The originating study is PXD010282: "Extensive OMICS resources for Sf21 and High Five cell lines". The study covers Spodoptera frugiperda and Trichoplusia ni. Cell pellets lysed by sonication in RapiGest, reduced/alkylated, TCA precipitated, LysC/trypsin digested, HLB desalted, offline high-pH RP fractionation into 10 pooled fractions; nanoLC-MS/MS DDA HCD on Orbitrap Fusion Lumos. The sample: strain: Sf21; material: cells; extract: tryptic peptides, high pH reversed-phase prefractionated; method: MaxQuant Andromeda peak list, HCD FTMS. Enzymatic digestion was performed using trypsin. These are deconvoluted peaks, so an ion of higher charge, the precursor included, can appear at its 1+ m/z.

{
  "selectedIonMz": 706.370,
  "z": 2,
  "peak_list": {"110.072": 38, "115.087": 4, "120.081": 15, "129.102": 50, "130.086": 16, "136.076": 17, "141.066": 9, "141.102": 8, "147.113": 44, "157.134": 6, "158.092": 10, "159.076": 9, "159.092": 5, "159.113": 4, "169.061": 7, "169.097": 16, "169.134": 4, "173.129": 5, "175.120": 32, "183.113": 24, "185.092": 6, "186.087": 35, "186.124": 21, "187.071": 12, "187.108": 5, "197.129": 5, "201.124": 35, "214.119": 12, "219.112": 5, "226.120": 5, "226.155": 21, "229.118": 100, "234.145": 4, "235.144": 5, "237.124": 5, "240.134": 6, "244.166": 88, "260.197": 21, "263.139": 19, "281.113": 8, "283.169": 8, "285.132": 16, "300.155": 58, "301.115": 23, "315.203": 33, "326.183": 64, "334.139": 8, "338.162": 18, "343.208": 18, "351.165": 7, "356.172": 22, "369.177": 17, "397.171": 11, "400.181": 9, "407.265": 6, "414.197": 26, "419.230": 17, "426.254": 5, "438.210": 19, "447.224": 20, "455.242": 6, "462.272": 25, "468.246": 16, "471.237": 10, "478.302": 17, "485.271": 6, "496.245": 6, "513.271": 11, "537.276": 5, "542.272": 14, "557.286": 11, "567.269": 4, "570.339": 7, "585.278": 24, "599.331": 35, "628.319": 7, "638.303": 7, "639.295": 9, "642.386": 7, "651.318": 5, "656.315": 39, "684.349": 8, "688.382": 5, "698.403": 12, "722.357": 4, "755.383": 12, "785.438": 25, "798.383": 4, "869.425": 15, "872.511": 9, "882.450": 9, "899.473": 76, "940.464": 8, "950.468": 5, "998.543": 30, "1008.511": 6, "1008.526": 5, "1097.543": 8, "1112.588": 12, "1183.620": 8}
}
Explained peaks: b2 229.12, y2 244.17, y8 899.47, b3 300.16, y1-H2O 129.10, y1 147.11, immonium H 110.07, y5 599.33, AN internal 186.09, a2 201.12, y3 315.20, y9 998.54, b4 414.20, y7 785.44, y4 462.27, DAN internal 301.12, HFA internal 356.17, y2-H2O 226.16, NV-CO internal 186.12, NSVH internal 438.21, y1-NH3 130.09, AP internal 169.10, immonium F 120.08, y10 1112.59, DA internal 187.07, NV internal 214.12, y6 698.40, b5 513.27, b4-NH3 397.17, SVHF internal 471.24, AN-CO internal 158.09, DANV internal 400.18, DA-CO internal 159.08, y8-NH3 882.45, AP-CO internal 141.10, b10 1097.54, y11 1183.62, a5 485.27, VHFA internal 455.24, b5-NH3 496.25, b9 950.47, FA internal 219.11, SV internal 187.11, SV-CO internal 159.11
Best match: LDANVNSVHFAPK, 99%
Modifications: none | Calculated mass: 1410.7256 Da | Share of listed intensity explained: 61%